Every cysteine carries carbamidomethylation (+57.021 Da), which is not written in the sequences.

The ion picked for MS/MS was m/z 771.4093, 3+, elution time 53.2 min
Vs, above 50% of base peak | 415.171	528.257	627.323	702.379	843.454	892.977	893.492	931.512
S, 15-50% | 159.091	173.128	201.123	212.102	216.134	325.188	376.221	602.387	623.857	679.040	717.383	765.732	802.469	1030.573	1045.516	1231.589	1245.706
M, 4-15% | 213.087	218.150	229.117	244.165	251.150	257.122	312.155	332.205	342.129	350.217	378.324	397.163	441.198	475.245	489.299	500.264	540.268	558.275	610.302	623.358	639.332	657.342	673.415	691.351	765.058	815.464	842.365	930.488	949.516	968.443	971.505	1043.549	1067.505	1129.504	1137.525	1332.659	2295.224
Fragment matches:
218.150	y2
376.221	y4
489.299	y5
602.387	y6
673.415	y7
802.469	y8
931.512	y9
1030.573	y10
1245.706	y12
623.358	y12++
843.454	y16++
892.977	y17++
949.516	y18++
679.040	y19+++
415.171	b3
528.257	b4
627.323	b5
968.443	b8
1067.505	b9
691.351	b12++
201.123	y2-NH3
397.163	b3-H2O
610.302	b5-NH3
1137.525	b10-NH3
500.264	a4
765.732	p-NH3+++
213.087	PD internal
216.134	SK internal
229.117	EV internal
251.150	HL internal
312.155	VPD internal
342.129	PDE internal
350.217	HLV internal
441.198	VPDE internal
Rank 1: YNHLVPDEVSKVEEAIISAAK
How sure: confident, 99%
Lower-ranked matches: none in contention
Monoisotopic mass: 2311.2060 Da | Bond coverage: 14 of 20 | From protein: Uncharacterized protein (NEZAVI_LOCUS7982, A0A9P0MPU9)
Probably co-isolated: ETVVEVPNITWDDIGGLDNVK, 3+, precursor 771.72. Ions: b5 558.275, b6 657.342, y7 702.379, y8 815.464, y9 930.488, y10 1045.516, y11 1231.589

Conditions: This one is from Nezara viridula. Proteolytic enzyme: trypsin. MS used: Q Exactive Plus.